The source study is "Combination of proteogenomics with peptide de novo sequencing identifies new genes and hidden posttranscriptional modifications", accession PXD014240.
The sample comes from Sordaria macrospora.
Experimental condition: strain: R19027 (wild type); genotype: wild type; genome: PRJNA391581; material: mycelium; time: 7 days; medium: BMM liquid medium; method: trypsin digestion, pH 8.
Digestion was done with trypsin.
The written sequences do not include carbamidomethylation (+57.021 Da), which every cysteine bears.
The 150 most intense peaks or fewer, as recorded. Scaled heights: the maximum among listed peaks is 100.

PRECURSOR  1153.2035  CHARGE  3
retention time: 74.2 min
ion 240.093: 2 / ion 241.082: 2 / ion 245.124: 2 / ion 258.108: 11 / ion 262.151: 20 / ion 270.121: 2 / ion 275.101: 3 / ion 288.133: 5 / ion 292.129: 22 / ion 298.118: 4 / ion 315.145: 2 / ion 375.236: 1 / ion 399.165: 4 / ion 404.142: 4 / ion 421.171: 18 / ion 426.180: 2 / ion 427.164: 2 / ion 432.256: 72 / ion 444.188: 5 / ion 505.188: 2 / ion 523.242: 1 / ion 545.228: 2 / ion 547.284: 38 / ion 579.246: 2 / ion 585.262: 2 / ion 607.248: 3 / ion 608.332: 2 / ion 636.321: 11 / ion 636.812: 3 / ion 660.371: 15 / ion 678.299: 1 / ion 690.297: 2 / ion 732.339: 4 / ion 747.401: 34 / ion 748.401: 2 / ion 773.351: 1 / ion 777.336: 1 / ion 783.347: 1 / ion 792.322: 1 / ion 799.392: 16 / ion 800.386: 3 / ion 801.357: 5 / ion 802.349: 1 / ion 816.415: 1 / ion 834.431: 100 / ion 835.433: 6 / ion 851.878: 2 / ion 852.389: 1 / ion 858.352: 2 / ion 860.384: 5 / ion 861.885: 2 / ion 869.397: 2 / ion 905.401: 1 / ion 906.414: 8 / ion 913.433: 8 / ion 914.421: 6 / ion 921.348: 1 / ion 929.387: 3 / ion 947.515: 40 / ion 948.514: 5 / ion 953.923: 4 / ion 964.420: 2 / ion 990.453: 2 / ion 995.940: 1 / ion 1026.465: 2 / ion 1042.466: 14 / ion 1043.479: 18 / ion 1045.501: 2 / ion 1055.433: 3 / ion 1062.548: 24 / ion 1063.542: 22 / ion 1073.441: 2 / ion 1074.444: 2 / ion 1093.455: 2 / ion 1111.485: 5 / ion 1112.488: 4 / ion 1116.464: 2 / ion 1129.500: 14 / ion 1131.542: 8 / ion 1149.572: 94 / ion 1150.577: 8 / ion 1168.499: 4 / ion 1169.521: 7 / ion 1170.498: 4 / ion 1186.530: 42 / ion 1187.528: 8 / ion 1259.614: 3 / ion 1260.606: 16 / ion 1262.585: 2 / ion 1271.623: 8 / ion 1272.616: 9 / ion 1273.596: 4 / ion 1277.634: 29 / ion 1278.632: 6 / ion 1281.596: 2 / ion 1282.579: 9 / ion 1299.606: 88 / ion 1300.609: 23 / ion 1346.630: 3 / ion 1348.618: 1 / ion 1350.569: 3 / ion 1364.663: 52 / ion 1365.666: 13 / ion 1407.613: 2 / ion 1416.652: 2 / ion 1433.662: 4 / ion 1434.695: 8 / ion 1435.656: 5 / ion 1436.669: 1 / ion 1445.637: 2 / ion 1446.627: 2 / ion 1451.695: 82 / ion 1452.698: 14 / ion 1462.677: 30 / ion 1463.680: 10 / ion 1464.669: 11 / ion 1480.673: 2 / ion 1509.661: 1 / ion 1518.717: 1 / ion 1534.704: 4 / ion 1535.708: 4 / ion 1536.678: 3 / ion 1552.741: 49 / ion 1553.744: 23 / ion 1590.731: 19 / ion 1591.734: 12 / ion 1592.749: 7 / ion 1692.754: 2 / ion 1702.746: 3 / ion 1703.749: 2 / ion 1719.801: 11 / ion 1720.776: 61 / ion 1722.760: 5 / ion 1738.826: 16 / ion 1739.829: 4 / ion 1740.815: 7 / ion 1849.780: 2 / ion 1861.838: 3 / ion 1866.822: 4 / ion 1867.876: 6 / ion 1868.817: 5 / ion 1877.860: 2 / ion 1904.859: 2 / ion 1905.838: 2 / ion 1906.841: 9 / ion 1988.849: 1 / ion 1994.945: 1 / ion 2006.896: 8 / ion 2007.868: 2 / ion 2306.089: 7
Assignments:
y2-NH3 245.124
internal-QE 258.108
y2 262.151
internal-WT-H2O 270.121
internal-WT 288.133
internal-YQ 292.129
internal-WQ 315.145
y3 375.236
internal-YQE 421.171
internal-QEW-H2O 426.180
y4 432.256
internal-QEW 444.188
internal-AWQH 523.242
y5 547.284
b10-NH3²⁺ 585.262
internal-YQEW 607.248
a5 608.332
b5 636.321
y6 660.371
y7 747.401
y7 M+1 748.401
b6 799.392
y8-H2O 816.415
y8 834.431
y8 M+1 835.433
b14-NH3²⁺ 851.878
b14²⁺ 860.384
b7 913.433
y9 947.515
y9 M+1 948.514
b8 1042.466
y10-NH3 1045.501
y10 1062.548
b9-H2O 1111.485
b9-H2O M+1 1112.488
b9 1129.500
y11 1149.572
y11 M+1 1150.577
b10 1186.530
b10 M+1 1187.528
y12-H2O 1259.614
y12-NH3 1260.606
a11 1271.623
a11 M+1 1272.616
y12 1277.634
y12 M+1 1278.632
b11-H2O 1281.596
b11-NH3 1282.579
b11 1299.606
b11 M+1 1300.609
y13 1364.663
y13 M+1 1365.666
b12-NH3 1445.637
y14 1451.695
y14 M+1 1452.698
b12 1462.677
b12 M+1 1463.680
y15-NH3 1535.708
y15 1552.741
y15 M+1 1553.744
b13 1590.731
b13 M+1 1591.734
b13 M+2 1592.749
b14-NH3 1702.746
b14-NH3 M+1 1703.749
y16 1738.826
y16 M+1 1739.829
y17 1867.876
a15 1877.860
b15 1905.838
b16 2006.896
First choice: IAWQHYNESGIYQEWTSSQSDISSIDGLSR
Probability: 0.99
Modified residues: none
Chemical formula: C151H221N41O53
Error: +0.8 ppm
Bonds covered: 24 of 29
Organism: Sordaria macrospora